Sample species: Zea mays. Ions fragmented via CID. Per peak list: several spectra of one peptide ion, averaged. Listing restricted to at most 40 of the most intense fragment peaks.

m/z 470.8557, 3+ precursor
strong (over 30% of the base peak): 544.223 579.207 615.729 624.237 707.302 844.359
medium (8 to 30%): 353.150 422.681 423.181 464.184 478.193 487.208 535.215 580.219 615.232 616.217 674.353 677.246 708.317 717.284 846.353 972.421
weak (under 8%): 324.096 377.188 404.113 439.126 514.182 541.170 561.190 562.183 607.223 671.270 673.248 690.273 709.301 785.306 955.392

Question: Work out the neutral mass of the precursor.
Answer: With 1.00728 as the proton mass, (m/z − 1.00728) × 3 = 1409.545 Da.

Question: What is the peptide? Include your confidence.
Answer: YC[+57.0215]DQHKDC[+57.0215]ER (almost certain)

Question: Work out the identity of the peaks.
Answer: 324.096 b2, 404.113 int. C[+57.0215]DQ, 422.681 y6++, 464.184 y3, 478.193 y7-NH3++, 535.215 y8-H2O++, 541.170 int. C[+57.0215]DQH, 544.223 y8++, 562.183 y4-NH3, 579.207 y4, 580.219 y4 isotope, 615.232 y9-H2O++, 615.729 y9-NH3++, 624.237 y9++, 690.273 y5-NH3, 707.302 y5, 708.317 y5 isotope, 844.359 y6, 955.392 y7-NH3, 972.421 y7

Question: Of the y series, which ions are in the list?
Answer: y3, y4, y5, y6, y7, y8 and y9.

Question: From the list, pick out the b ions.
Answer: b2.

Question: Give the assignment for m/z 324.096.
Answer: The peak at m/z 324.096 belongs to b2, i.e. the first 2 residues (YC), charge 1+.